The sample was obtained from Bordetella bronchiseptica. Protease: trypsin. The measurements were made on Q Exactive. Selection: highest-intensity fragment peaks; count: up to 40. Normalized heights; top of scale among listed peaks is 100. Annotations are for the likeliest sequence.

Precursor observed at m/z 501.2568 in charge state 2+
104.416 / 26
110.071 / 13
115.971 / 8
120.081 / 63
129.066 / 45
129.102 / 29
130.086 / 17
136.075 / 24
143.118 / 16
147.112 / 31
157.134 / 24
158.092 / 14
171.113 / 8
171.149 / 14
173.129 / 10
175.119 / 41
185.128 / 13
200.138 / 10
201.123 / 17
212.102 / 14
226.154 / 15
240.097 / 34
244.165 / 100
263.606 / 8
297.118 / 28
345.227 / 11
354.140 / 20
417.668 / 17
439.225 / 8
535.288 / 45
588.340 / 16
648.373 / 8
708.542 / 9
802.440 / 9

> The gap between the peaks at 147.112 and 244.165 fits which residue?
Observed difference: 97.053. Matching residue: proline (P). Residue mass: 97.053.

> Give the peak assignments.
147.112: y1 | 244.165: y2 | 535.288: y5 | 648.373: y6 | 240.097: b2 | 297.118: b3 | 354.140: b4 | 129.102: y1-H2O | 130.086: y1-NH3 | 226.154: y2-H2O | 212.102: a2 | 143.118: internal GI-CO | 171.113: internal GI | 173.129: internal IS-CO | 201.123: internal IS | 120.081: F immonium

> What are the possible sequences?
[Gln->pyro-Glu]-QQGGISGFPK - 99%

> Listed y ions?
y1, y2, y5 and y6.